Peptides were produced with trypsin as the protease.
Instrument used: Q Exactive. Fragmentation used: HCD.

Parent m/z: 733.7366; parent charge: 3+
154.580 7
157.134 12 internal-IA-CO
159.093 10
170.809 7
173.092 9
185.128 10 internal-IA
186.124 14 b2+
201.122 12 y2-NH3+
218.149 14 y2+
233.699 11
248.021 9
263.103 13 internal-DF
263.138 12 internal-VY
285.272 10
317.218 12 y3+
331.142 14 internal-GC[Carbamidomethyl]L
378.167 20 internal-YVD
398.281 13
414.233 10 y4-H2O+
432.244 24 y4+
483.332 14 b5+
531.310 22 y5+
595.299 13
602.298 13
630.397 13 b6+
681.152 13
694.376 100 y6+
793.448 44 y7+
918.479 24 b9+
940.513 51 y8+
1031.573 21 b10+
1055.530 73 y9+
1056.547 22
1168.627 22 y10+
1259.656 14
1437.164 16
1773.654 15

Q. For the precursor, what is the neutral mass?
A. Multiplying (m/z − 1.00728) by 3 gives a neutral mass of 2198.188 Da.

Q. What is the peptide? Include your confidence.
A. GKIALFAGC[Carbamidomethyl]LLDFVYVDVAK
Confidence in the match: high, 99%
Also possible: none

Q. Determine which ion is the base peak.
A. m/z 694.376 is assigned as y6+, that is, the last 6 residues (YVDVAK), charge 1+.

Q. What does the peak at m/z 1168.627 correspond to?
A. At m/z 1168.627: y10+, corresponding to the last 10 residues (LDFVYVDVAK), charge 1+.

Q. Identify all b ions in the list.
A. b2, b5, b6, b9 and b10.